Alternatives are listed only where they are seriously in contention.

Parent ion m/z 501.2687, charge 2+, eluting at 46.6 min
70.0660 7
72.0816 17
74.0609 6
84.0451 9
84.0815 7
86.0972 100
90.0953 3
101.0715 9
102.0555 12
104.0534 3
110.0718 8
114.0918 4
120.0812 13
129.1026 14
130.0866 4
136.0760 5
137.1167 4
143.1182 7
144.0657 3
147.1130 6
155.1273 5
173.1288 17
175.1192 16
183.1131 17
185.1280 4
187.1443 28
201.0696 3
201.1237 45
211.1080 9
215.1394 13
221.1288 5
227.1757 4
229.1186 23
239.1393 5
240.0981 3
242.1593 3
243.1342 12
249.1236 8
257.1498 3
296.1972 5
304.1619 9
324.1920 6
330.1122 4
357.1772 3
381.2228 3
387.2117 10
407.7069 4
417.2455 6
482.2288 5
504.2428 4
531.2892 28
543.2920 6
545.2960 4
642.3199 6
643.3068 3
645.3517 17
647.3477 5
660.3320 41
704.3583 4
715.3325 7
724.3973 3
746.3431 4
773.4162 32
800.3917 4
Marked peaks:
m/z 175.1192: y1 +R
m/z 304.1619: y2 +E
m/z 417.2455: y3 +I
m/z 531.2892: y4 +N
m/z 660.3320: y5 +E
m/z 773.4162: y6 +I
m/z 387.2117: y6^2+
m/z 229.1186: b2 +EV
m/z 642.3199: y5-H2O
m/z 643.3068: y5-NH3
m/z 211.1080: b2-H2O
m/z 324.1920: b3-H2O
m/z 102.0555: a1
m/z 201.1237: a2
m/z 215.1394: int(IE-CO)
m/z 243.1342: int(IE)
m/z 357.1772: int(IEN)
m/z 72.0816: immonium V
m/z 84.0451: immonium E-H2O
m/z 86.0972: immonium L/I
Matches:
1. EVIENIER, probability 99%
Elemental formula: C42H72N12O16
Theoretical neutral mass: 1000.5189 Da
Precursor error: +3.9 ppm
Matched intensity: 58%
Bond coverage: 6 of 7
Protein match: Tyrosine-protein kinase Src64B (Src64B, P00528)
Residues: 488-495
Organism: Drosophila melanogaster
Precursor neutral mass: 1000.523 Da
Order not shown by the fragments: E1-V2

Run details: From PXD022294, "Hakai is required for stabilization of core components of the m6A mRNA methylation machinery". Sample from Drosophila melanogaster. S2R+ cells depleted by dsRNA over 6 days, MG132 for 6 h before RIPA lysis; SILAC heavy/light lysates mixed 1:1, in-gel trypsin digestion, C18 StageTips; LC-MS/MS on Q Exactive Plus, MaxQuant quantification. Experimental condition: strain: S2R+; material: cells; silac mix: Hakai knockdown (heavy) vs lacZ control knockdown (light), forward. Enzyme: trypsin. Instrument: Q Exactive Plus; fragmentation: HCD.